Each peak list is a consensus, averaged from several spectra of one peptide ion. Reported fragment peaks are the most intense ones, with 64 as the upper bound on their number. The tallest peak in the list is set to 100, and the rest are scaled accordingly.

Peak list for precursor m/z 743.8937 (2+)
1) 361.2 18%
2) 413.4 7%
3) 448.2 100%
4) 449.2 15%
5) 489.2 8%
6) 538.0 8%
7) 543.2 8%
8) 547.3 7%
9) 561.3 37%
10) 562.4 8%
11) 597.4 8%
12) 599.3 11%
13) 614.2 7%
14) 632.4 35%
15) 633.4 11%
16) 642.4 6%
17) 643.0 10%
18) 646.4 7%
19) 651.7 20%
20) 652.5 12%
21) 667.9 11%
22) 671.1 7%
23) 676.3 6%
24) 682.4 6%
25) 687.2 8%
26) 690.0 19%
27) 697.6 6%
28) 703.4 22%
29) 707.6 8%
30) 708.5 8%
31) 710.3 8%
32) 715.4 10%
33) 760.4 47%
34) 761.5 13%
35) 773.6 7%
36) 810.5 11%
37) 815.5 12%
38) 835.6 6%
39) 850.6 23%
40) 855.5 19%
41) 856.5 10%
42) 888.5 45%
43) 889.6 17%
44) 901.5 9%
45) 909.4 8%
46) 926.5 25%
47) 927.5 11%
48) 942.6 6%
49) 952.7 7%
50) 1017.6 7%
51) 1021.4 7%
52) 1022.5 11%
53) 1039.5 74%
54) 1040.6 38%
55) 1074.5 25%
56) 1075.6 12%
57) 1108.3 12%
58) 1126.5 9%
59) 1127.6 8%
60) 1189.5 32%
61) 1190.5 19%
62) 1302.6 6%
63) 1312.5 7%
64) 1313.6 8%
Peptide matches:
* ALLDWQQAISWR (secure)
Mods: none
Elemental formula: C69H103N19O18
Calculated mass: 1485.7728 Da
Matched intensity: 69%
Cleavages seen: 9 of 11
Order taken from the database: A1-L2, W11-R12
Assignments:
  448.2 y3
  1039.5 b9
  760.4 y6
  888.5 y7
  1040.6 b9 iso1
  561.3 y4
  632.4 y5
  1189.5 y9
  926.5 b8
  1074.5 y8
  1190.5 y9 iso1
  855.5 b7
  361.2 y2
  889.6 y7 iso1
  449.2 y3 iso1
  761.5 y6 iso1
  1075.6 y8 iso1
  599.3 b5
  633.4 y5 iso1
  927.5 b8 iso1
  1022.5 b9-17
  856.5 b7 iso1
  643.0 y10-18^2+
  1126.5 b10
  909.4 b8-17
  1127.6 b10 iso1
  543.2 y4-18
  562.4 y4 iso1
  538.0 y8^2+
  710.3 b6-17
  1302.6 y10

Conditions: Sample species: Escherichia coli. Fragmentation method: CID. Expect fragment mass errors of up to 0.5 m/z.